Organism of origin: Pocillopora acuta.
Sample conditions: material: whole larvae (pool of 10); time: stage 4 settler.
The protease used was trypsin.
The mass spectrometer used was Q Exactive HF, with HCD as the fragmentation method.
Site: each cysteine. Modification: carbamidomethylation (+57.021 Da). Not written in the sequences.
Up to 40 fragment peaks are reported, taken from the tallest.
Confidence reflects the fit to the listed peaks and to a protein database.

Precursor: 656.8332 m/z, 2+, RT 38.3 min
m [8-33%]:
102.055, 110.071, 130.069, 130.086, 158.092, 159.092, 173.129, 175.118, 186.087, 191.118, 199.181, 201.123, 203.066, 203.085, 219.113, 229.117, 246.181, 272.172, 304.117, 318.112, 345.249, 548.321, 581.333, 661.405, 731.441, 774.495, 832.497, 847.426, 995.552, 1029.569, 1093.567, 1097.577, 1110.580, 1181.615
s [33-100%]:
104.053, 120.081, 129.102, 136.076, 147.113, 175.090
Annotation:
y1 +K 147.11
y2 +V 246.18
y3 +V 345.25
y6 +SWI 731.44
y7 +T 832.50
y8 +Y 995.55
y9 +D 1110.58
y10 +A 1181.62
b2 +MA 203.09
b3 +D 318.11
y1-H2O 129.10
y1-NH3 130.09
y9-NH3 1093.57
a2 175.09
Imm-M 104.05
Imm-Y 136.08
Imm-W 159.09
Call: MADYTSWIVVK - 0.99
Modifications: none
Mass error: -1.1 ppm
Explained intensity: 49%
Cleavages seen: 8 of 10
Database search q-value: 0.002
Cleavage: one end was not made by the enzyme
Order taken from the database: S6-I8